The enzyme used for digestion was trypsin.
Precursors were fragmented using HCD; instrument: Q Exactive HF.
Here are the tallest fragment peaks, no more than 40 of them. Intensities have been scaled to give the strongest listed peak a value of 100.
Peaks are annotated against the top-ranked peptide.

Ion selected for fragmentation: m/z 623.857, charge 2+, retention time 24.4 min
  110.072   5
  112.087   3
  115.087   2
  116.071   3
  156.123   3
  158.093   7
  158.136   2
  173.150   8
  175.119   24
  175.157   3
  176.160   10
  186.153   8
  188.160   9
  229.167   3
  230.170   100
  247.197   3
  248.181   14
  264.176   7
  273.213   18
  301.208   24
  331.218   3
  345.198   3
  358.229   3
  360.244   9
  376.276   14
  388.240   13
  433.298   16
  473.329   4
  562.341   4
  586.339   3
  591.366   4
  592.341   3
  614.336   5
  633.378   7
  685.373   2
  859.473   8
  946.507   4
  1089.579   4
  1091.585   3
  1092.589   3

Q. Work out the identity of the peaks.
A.
intact tag 230.170
a1 273.213
b1 301.208
a2 360.244
y1 376.276
b2 388.240
y2 433.298
y3 562.341
a4 586.339
b4 614.336
y4 633.378
b5 685.373
y6 859.473
y7 946.507

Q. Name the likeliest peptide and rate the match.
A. [TMT6plex]-ASPEAEGK[TMT6plex] [0.99]

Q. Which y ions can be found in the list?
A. y1, y2, y3, y4, y6 and y7.

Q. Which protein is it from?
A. asparagine--tRNA ligase (EHUX00137_LOCUS26161, A0A7S3SSR0), residues 27 to 34 (shared; other genes: 1).